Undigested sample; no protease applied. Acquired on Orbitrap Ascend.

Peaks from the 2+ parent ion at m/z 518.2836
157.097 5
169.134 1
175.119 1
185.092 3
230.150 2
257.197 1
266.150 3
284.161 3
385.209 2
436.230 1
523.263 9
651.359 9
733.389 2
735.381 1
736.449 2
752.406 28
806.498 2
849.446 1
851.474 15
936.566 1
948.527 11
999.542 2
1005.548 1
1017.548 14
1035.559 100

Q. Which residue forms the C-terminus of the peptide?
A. R = arginine.

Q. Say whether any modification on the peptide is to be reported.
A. No reportable modification.

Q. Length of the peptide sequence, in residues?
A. The peptide has 9 residues.

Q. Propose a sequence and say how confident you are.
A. SPVTKSFNR
Chance of being right: 99%

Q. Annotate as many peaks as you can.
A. {"157.10": "a2", "175.12": "y1", "185.09": "b2", "230.15": "int(TK)", "266.15": "b3-H2O", "284.16": "b3", "385.21": "b4", "436.23": "y3", "523.26": "y4", "651.36": "y5", "735.38": "y6-NH3", "752.41": "y6", "851.47": "y7", "948.53": "y8", "1035.56": "precursor"}

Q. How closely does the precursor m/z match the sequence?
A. The theoretical m/z is 518.2827, which gives an error of +1.7 ppm.

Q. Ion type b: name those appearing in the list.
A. b2, b3 and b4.